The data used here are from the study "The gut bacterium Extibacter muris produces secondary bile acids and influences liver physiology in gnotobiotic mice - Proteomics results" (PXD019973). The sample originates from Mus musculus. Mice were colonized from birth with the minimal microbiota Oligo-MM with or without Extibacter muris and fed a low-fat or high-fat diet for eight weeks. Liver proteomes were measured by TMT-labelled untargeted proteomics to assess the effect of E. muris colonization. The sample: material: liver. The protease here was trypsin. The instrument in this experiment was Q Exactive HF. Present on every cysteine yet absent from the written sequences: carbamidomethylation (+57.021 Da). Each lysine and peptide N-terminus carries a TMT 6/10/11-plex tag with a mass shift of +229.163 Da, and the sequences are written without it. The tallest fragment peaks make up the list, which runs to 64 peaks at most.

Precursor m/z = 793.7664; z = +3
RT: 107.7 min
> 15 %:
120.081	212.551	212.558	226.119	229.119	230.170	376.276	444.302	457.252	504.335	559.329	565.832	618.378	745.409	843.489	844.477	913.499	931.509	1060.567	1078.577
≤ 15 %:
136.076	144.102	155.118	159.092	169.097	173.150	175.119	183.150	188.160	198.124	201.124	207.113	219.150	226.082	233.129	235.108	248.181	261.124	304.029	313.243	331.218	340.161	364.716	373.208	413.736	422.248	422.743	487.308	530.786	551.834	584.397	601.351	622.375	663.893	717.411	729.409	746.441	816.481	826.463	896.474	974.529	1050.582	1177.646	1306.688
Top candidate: TIDWVSFVEVMPQNQK
Confidence: very high
Mods: only the fixed ones | Explained intensity: 80% | Protein: ATP synthase peripheral stalk subunit d, mitochondrial (Atp5pd, Q9DCX2) | Taxon: Mus musculus | Observed mass: 2378.277 Da
Peak annotations: 120.081 imm F, 559.329 b(3), 843.489 y(5), 230.170 intact tag, 913.499 b(6)-H2O, 745.409 b(4), 376.276 y(1), 844.477 b(5), 931.509 b(6), 618.378 y(3), 504.335 y(2), 226.119 PQ internal, 229.119 ID internal, 444.302 b(2), 1078.577 b(7), 1060.567 b(7)-H2O, 159.092 imm W, 422.248 y(5) 2+, 487.308 y(2)-NH3, 331.218 b(1), 1177.646 b(8), 1306.688 b(9), 717.411 a(4), 1050.582 a(7), 974.529 y(6), 207.113 SF-CO internal, 201.124 ID-CO internal, 413.736 y(5)-NH3 2+, 601.351 y(3)-NH3, 235.108 SF internal, 340.161 PQN internal, 198.124 PQ-CO internal, 729.409 y(4)-NH3, 746.441 y(4), 816.481 a(5), 826.463 b(5)-H2O